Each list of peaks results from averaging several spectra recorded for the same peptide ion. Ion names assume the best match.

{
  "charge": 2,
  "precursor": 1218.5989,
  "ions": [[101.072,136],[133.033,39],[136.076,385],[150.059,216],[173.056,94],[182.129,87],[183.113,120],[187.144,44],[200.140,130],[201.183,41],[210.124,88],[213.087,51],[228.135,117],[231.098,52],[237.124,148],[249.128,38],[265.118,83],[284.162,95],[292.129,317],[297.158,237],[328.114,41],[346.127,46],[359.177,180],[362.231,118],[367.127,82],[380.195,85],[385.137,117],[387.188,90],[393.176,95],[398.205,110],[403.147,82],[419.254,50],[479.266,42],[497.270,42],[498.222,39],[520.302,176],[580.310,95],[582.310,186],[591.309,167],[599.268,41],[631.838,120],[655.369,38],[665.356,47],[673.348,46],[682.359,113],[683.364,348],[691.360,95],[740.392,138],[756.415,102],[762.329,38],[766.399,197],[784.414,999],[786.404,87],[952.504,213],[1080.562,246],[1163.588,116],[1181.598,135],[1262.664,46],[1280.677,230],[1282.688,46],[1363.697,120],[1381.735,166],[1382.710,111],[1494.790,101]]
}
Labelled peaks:
| m/z | ion |
|---|---|
| 101.072 | immonium Q |
| 136.076 | immonium Y |
| 150.059 | y1 |
| 173.056 | int GD |
| 200.140 | int QV-CO |
| 213.087 | int ET-H2O |
| 228.135 | int QV |
| 231.098 | int ET |
| 237.124 | int TY-CO |
| 249.128 | y2 |
| 265.118 | int TY |
| 292.129 | int YQ |
| 297.158 | int PAQ |
| 328.114 | int DET-H2O |
| 346.127 | int DET |
| 359.177 | y3-H2O |
| 362.231 | b1 |
| 387.188 | int TLGD |
| 393.176 | int TYQ |
| 398.205 | int TPAQ |
| 403.147 | int GDET |
| 419.254 | b2 |
| 497.270 | int PAQTV |
| 520.302 | b3 |
| 655.369 | a4 |
| 665.356 | b4-H2O |
| 683.364 | b4 |
| 756.415 | a5 |
| 766.399 | b5-H2O |
| 784.414 | b5 |
| 952.504 | b7 |
| 1080.562 | b8 |
| 1163.588 | b9-H2O |
| 1181.598 | b9 |
| 1262.664 | b10-H2O |
| 1280.677 | b10 |
| 1363.697 | b11-H2O |
| 1381.735 | b11 |
| 1494.790 | b12 |
Candidates, best first:
  [+304.2054]-GGTYTPAQTVTLGDETYQVM 99%
Modifications: an iTRAQ 8-plex tag on the N-terminus; Chemical formula: C99[13C]7H166N25[15N]O37S; Monoisotopic mass: 2435.1833 Da; Intensity explained: 74%; Backbone bonds with an ion: 13 of 19; Species: Escherichia coli

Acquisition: In terms of species, the sample is from Escherichia coli. Peptide fragmentation: HCD.